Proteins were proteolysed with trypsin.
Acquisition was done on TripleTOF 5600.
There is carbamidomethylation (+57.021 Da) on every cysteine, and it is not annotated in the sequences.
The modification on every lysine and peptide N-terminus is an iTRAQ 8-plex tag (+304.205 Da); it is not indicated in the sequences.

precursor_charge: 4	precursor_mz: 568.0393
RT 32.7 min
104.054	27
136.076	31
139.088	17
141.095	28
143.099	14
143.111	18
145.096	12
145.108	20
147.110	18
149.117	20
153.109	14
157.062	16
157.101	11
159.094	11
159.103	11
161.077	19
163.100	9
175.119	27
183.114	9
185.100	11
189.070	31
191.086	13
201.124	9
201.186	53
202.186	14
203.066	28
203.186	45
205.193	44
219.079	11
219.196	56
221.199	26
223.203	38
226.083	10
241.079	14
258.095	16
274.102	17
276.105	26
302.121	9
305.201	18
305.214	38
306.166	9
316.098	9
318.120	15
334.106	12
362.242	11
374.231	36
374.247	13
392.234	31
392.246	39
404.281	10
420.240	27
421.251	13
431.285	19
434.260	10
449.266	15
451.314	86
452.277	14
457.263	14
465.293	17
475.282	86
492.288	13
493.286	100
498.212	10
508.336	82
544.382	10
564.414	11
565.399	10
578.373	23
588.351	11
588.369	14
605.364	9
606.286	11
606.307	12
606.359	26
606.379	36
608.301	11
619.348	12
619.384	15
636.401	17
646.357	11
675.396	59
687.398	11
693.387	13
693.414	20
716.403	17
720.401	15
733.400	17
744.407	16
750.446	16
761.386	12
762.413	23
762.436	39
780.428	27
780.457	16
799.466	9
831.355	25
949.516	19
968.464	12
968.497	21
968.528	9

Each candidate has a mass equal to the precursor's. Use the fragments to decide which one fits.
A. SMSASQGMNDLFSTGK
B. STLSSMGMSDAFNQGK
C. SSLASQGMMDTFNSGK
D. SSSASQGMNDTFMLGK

B
For the b and y ions, the match counts are 4 for A, 12 for B, 3 for C and 3 for D.

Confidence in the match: 0.99
Labelled peaks:
104.054	imm M
274.102	SDA internal
305.214	cleaved tag
316.098	MSD-H2O internal
334.106	MSD internal
392.246	b1
449.266	y5++
451.314	y1
465.293	a2
475.282	b2-H2O
493.286	b2
508.336	y2
578.373	a3
588.369	b3-H2O
606.379	b3
619.384	y3-NH3
636.401	y3
675.396	b4-H2O
693.414	b4
750.446	y4
762.436	b5-H2O
780.428	b5
968.497	b7
968.528	y6